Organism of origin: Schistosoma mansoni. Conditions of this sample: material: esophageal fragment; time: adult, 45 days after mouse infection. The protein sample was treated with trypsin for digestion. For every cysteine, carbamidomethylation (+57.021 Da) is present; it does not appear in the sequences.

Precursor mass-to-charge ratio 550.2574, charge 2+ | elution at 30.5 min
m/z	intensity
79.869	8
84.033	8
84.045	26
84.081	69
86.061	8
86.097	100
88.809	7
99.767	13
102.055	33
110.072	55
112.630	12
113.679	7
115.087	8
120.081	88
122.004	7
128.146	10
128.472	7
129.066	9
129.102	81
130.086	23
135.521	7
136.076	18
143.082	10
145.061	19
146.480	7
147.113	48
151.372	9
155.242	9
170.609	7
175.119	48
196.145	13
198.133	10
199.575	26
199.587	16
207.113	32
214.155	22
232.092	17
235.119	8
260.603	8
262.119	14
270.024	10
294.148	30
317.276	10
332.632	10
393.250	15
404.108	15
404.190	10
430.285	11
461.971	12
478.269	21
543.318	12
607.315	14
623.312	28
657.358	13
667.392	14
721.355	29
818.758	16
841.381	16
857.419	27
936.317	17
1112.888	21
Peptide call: SGSFNEALM[+15.9949]K, probability 99%
PTMs: oxidation on M9; Formula: C46H74N12O17S; Intensity explained: 48%; Protein: Putative tetratricopeptide protein (G4VA50); Observed mass: 1098.500 Da; Order taken from the database: S1-G2, A7-L8
What each peak is: 86.097 -> L/I immonium; 120.081 -> F immonium; 129.102 -> y1-H2O; 84.081 -> K-NH3 immonium; 147.113 -> y1; 102.055 -> E immonium; 294.148 -> y2; 721.355 -> y6; 84.045 -> E-H2O immonium; 130.086 -> y1-NH3; 478.269 -> y4; 145.061 -> b2; 232.092 -> b3; 607.315 -> y5; 657.358 -> y6-CH4SO